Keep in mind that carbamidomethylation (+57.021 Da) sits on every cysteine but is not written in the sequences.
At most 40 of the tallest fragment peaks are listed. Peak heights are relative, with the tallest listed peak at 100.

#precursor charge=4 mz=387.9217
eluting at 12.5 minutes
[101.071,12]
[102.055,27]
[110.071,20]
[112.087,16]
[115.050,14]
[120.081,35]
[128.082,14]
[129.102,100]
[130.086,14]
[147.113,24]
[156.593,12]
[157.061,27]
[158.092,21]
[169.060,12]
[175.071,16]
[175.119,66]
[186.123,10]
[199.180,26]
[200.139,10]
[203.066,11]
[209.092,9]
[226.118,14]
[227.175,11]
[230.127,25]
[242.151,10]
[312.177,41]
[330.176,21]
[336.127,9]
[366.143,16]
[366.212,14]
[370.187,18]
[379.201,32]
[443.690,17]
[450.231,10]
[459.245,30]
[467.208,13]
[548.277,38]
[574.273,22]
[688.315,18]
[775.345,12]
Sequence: SDKEGQESNDFHR - 99%
Molecular formula: C62H93N21O26 | Monoisotopic mass: 1547.6601 Da | Precursor mass error: -1.5 ppm | Share of listed intensity explained: 46% | Backbone bonds with an ion: 7 of 12 | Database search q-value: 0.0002 | Taxon: Marchantia polymorpha | Order not fixed by the main ion series: S1-D2, K3-E7
Identified fragments: 175.12 y1 | 312.18 y2 | 120.08 Imm-F | 459.25 y3 | 102.06 Imm-E | 230.13 y3(2+) | 574.27 y4 | 158.09 y1-NH3 | 110.07 Imm-H | 688.32 y5 | 443.69 y7-H2O(2+) | 175.07 a2 | 112.09 Imm-R-NH3 | 775.35 y6 | 101.07 Imm-Q | 156.59 y2(2+) | 203.07 b2

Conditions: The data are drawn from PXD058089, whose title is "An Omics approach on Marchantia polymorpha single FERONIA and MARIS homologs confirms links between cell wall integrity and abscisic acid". Species: Marchantia polymorpha. Recorded for this sample: run type: fraction series; material: thallus with rhizoids; pooled conditions: Tak-1, Tak-2, Mpfer-1, Mpmri-1; extract: strong cation exchange fractionation; fraction: SCX fraction 8. Proteins were proteolysed with trypsin. The peptide ions were fragmented by HCD; the mass spectrometer was Q Exactive Plus.